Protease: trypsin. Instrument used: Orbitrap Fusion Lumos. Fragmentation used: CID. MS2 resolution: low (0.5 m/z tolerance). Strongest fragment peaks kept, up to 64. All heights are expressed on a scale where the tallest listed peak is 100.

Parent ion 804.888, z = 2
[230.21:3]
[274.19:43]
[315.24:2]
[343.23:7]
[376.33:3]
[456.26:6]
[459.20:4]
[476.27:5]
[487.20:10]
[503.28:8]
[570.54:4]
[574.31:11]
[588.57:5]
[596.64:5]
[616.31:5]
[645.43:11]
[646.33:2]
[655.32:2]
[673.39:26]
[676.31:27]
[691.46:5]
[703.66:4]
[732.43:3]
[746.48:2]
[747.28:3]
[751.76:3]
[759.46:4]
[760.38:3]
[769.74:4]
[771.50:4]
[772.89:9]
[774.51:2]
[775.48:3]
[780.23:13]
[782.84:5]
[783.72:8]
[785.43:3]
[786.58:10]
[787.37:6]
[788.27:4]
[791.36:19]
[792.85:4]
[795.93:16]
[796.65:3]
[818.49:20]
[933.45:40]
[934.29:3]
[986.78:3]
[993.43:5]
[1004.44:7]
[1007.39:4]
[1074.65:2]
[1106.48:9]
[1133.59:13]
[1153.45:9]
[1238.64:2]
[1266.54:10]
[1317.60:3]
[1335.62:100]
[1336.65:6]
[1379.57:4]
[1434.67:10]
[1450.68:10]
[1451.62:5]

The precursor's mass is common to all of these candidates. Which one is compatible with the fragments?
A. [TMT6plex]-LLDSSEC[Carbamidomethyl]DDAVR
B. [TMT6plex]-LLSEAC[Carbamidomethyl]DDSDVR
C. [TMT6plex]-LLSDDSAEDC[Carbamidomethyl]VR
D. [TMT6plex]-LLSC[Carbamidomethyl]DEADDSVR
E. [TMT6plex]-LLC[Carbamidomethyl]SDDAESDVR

The answer is E, [TMT6plex]-LLC[Carbamidomethyl]SDDAESDVR. Looking at matched b and y ions, we get 8 for A, 9 for B, 8 for C, 12 for D and 17 for E.

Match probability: 99%
Identified fragments: y2 (274.19) | y4 (476.27) | y6 (676.31) | y7 (791.36) | y9 (993.43) | y10 (1153.45) | y11 (1266.54) | b1 (343.23) | b2 (456.26) | b3 (616.31) | b5 (818.49) | b6 (933.45) | b7 (1004.44) | b8 (1133.59) | b10 (1335.62) | b11 (1434.67) | y4-NH3 (459.20) | b10-H2O (1317.60) | a1 (315.24) | precursor-H2O^2+ (795.93) | b6 M+1 (934.29) | b10 M+1 (1336.65)